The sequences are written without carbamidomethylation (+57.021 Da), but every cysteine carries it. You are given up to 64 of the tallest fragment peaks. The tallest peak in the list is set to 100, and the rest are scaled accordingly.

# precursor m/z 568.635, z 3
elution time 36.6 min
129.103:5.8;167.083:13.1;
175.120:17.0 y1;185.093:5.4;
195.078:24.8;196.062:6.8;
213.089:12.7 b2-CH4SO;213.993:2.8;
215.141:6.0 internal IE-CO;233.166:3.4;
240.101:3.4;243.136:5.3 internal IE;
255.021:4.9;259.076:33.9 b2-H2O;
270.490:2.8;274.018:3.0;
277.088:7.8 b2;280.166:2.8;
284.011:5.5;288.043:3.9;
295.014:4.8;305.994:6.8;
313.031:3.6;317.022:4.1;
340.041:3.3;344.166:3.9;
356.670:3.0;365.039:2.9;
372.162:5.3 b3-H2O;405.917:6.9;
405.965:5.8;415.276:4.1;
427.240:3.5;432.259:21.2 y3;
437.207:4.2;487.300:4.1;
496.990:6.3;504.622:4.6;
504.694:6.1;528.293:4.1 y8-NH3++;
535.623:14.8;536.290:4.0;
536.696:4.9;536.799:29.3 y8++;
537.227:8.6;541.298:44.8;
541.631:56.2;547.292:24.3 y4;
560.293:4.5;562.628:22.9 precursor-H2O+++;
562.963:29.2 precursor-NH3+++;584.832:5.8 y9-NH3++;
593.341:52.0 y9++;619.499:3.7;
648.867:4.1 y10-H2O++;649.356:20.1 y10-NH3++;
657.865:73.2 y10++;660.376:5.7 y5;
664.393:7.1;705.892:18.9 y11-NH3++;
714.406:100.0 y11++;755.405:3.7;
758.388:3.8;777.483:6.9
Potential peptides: {"EM[Oxidation]IELRQQLDKER": 0.99}
Chemical formula: C70H122N22O25S; Calculated mass: 1702.8672 Da; Protein's organism: Homo sapiens; Observed mass: 1702.883 Da

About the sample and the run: Source organism: Homo sapiens. Digestion was done with trypsin. Fragmentation was done with HCD.